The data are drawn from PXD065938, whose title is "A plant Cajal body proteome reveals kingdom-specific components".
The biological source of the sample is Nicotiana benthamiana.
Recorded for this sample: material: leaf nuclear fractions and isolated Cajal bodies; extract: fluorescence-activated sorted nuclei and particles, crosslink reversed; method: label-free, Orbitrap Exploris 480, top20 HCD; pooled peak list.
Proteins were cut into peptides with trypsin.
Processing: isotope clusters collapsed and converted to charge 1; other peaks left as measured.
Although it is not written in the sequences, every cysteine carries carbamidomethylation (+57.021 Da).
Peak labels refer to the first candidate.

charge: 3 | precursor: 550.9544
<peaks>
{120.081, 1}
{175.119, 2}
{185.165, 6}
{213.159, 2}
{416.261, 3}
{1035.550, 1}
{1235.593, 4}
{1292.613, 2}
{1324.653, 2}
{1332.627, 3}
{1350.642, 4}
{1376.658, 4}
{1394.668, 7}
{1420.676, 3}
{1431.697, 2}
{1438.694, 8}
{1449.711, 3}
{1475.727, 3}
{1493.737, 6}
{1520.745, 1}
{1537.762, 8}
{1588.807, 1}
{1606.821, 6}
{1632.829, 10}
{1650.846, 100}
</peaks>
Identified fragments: [(175.119, "y1"), (185.165, "a2"), (213.159, "b2"), (416.261, "y4"), (1235.593, "b12"), (1292.613, "b13"), (1324.653, "y13"), (1420.676, "y14-18"), (1438.694, "y14"), (1520.745, "y15-17"), (1537.762, "y15"), (1650.846, "precursor")]
Likeliest peptide: IVNTGTVLQVGDGIAR, carrying a calcium ion in place of two protons (+37.947 Da) at an undetermined site
Probability: 0.40
Next best: none
Observed mass: 1649.841 Da